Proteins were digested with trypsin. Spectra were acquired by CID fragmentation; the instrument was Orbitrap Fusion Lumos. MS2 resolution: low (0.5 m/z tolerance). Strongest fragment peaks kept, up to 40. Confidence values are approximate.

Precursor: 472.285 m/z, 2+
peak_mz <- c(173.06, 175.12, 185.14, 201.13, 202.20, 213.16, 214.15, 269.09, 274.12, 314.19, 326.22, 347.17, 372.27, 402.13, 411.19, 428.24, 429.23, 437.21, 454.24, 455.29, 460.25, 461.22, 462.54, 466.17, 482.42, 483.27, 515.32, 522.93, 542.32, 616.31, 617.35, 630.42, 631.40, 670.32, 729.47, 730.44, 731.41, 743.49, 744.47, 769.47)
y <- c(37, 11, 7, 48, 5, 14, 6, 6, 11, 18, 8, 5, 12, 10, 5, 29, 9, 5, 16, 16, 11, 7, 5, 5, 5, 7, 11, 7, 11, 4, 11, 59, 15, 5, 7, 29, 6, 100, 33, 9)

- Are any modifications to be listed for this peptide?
  The answer is no.

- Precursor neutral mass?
  Computed: 942.555 Da. Method: (m/z − 1.00728) × 2.

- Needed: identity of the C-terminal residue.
  Arginine (R).

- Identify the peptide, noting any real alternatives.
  {"SLIDLQVR": "99%"}

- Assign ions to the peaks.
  {"a2": 173.06, "y1": 175.12, "b2": 201.13, "y2": 274.12, "b3": 314.19, "y6(2+)": 372.27, "y3": 402.13, "b4-H2O": 411.19, "y4": 515.32, "b5": 542.32, "y5": 630.42, "y5+i": 631.40, "b6": 670.32, "y6": 743.49, "y6+i": 744.47, "b7": 769.47}

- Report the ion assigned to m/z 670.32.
  mz=670.32; ion=b6; description=the first 6 residues (SLIDLQ), charge 1+

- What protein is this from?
  Succinate dehydrogenase (sdhA, A0A9X5LTU8), residues 640 to 647.

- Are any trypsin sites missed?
  None were missed.

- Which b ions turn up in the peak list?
  b2, b3, b5, b6 and b7.